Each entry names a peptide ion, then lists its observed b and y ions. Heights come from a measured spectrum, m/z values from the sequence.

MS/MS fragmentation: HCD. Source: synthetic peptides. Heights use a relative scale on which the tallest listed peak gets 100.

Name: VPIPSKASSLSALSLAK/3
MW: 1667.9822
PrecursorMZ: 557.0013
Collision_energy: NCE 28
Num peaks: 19
147.113 2 y1
197.128 12 b2
218.150 2 y2
310.213 4 b3
418.266 3 y4
524.306 9 y11++
531.350 2 y5
588.353 4 y12++
602.387 4 y6
631.869 3 y13++
680.396 100 y14++
689.419 11 y7
736.938 16 y15++
785.464 8 y16++
802.503 2 y8
889.535 2 y9
976.567 4 y10
1047.604 4 y11
1359.784 1 y14

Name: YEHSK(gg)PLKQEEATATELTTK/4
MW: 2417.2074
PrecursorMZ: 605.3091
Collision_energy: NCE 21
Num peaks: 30
147.113 3 y1
248.160 4 y2
293.113 2 b2
346.695 19 y6++
349.208 5 y3
380.175 9 b5++
382.213 13 y7++
432.737 24 y8++
462.292 16 y4
468.256 4 y9++
485.243 6 b7++
495.244 12 b11+++
518.923 33 b12+++
552.606 42 b13+++
576.285 20 b14+++
591.335 31 y5
609.967 10 b15+++
677.841 6 b10++
692.383 100 y6
709.374 5 y18+++
742.362 26 b11++
759.342 8 b5
763.420 63 y7
777.881 71 b12++
828.405 42 b13++
830.444 9 y15++
863.923 27 b14++
914.447 7 b15++
935.504 8 y9
978.969 3 b16++

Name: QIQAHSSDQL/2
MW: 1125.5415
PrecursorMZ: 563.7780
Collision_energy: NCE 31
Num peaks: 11
132.102 57 y1
242.150 70 b2
260.160 18 y2
434.201 32 b8++
665.337 11 b6
686.310 32 y6
757.348 20 y7
867.396 100 b8
885.406 48 y8
995.454 16 b9
998.490 9 y9

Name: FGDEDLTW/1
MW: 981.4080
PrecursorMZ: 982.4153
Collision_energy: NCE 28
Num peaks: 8
205.097 16 y1
306.145 22 y2
320.124 36 b3
449.167 37 b4
534.256 7 y4
564.194 100 b5
677.278 55 b6
778.325 48 y6

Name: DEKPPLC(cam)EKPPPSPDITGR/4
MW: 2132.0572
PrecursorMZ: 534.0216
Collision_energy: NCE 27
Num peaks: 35
175.119 5 y1
223.640 3 y4++
232.140 4 y2
245.077 9 b2
284.142 5 b5++
329.680 100 y6++
333.188 26 y3
340.684 2 b6++
373.172 4 b3
398.866 2 b10+++
431.217 21 b11+++
446.272 26 y4
463.567 6 b12+++
470.225 5 b4
492.578 4 b13+++
518.775 7 y10++
561.299 36 y5
563.271 3 b15+++
567.277 4 b5
587.638 9 y16+++
597.795 10 b10++
630.336 22 y17+++
646.321 11 b11++
647.344 5 y12++
658.352 58 y6
673.351 3 y18+++
680.361 7 b6
694.848 5 b12++
727.359 17 y13++
738.364 45 b13++
745.384 8 y7
840.392 5 b7
842.437 2 y8
844.403 18 b15++
969.435 3 b8

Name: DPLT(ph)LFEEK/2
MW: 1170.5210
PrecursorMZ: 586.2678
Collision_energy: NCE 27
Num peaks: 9
147.113 23 y1
213.087 41 b2
276.155 34 y2
326.171 36 b3
528.754 100 y8++
552.266 74 y4
665.350 33 y5
846.365 40 y6
959.449 33 y7

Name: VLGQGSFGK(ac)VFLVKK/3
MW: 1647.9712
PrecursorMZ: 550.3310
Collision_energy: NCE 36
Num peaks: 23
147.113 44 y1
213.160 63 b2
270.181 10 b3
275.208 84 y2
374.276 39 y3
452.305 4 y7++
455.261 3 b5
480.816 16 y8++
487.360 47 y4
554.350 23 y9++
597.866 16 y10++
626.377 47 y11++
634.429 80 y5
690.406 5 y12++
718.917 59 y13++
733.497 68 y6
775.459 24 y14++
903.603 21 y7
916.489 3 b9
960.624 100 y8
1107.693 55 y9
1194.724 29 y10
1251.746 79 y11